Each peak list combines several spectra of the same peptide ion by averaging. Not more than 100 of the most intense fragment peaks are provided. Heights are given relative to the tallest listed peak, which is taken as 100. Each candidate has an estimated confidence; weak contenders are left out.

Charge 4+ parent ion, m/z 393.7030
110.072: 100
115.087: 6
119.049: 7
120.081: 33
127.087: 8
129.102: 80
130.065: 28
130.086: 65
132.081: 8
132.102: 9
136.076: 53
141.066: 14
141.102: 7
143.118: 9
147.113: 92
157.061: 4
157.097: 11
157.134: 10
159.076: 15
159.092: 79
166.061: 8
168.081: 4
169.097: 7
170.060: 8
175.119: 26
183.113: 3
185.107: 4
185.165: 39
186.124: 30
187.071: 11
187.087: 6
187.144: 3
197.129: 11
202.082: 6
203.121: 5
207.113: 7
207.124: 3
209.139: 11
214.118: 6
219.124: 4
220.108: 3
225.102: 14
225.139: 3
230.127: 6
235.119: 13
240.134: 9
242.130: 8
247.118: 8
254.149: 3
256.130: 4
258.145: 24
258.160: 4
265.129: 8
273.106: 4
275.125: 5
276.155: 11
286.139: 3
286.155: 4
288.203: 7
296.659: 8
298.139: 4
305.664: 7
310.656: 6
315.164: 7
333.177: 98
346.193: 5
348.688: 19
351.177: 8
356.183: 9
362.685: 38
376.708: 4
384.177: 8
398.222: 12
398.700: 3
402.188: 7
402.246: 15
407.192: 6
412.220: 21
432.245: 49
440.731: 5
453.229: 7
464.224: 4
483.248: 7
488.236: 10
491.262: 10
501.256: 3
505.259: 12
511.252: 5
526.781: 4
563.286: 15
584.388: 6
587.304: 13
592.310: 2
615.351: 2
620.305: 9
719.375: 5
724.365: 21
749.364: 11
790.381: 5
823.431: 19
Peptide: NVHHVHVWMVGEK, 99%
Calculated mass: 1570.7827 Da
Assignments: H immonium 110.07; y3 333.18; y1 147.11; y1-H2O 129.10; W immonium 159.09; y1-NH3 130.09; y4 432.25; b6^2+ 362.69; a2 186.12; y2-H2O 258.15; b6 724.37; b7^2+ 412.22; b7 823.43; GE-CO internal 159.08; y5 563.29; b5 587.30; b8^2+ 505.26; VG internal 157.10; y2 276.16; y6 749.36; GE internal 187.07; b4 488.24; b3 351.18; y3-H2O 315.16; b2 214.12; HHVH internal 511.25; HH internal 275.13; VW-CO internal 258.16; VW internal 286.16; VGE internal 286.14

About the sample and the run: The origin of the sample is Escherichia coli. The spectra were recorded with HCD fragmentation.